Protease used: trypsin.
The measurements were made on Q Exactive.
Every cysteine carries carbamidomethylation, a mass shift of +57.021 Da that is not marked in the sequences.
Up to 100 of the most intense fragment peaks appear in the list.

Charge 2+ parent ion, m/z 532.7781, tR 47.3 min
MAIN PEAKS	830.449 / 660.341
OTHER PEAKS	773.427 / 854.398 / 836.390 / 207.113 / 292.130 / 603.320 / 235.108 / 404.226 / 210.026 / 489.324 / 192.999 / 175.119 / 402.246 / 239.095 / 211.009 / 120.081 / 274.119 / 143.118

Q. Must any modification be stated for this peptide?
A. No modification to report.

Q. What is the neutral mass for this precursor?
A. 1063.542 Da [(m/z − 1.00728) × 2].

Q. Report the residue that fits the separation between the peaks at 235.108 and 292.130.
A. Measured gap 57.022 versus residue mass 57.021: a match to glycine (G).

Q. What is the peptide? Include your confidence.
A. SFGLGAQAASR
Reliability: very high, 99%

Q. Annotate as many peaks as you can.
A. y1 +R 175.119; y4 +AAS 404.226; y6 +AQ 603.320; y7 +G 660.341; y8 +L 773.427; y9 +G 830.449; b2 +SF 235.108; b3 +G 292.130; b3-H2O 274.119; a2 207.113; imm F 120.081

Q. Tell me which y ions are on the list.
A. y1, y4, y6, y7, y8 and y9.

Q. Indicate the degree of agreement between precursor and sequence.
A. Since the calculated m/z is 532.7778, the error works out to +0.6 ppm.

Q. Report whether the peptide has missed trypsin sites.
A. The peptide contains none.

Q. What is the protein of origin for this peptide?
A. Collagen alpha-3(VI) chain (COL6A3, P12111), residues 376 to 386.